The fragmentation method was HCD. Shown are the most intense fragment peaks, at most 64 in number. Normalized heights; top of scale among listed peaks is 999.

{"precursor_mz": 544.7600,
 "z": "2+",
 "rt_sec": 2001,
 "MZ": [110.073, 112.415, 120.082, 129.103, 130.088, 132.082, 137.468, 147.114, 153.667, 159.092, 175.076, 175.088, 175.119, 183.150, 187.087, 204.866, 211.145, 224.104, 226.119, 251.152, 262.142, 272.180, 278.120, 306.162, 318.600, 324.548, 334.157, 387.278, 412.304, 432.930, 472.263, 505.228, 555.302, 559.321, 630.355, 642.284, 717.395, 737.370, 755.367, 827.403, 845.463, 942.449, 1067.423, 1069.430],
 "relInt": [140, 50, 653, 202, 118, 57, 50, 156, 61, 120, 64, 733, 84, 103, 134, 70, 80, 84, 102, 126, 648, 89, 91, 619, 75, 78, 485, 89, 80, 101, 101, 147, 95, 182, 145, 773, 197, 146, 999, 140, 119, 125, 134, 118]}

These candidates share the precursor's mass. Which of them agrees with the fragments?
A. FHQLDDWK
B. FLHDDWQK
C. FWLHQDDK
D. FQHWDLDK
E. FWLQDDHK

C, namely FWLHQDDK.

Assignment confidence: 90%
Interpreted peaks: Imm-H at 110.07, Imm-F at 120.08, y1-H2O at 129.10, y1-NH3 at 130.09, y1 at 147.11, Imm-W at 159.09, internal LH at 251.15, y2 at 262.14, a2 at 306.16, b2 at 334.16, y4 at 505.23, y5 at 642.28, y6-H2O at 737.37, y6 at 755.37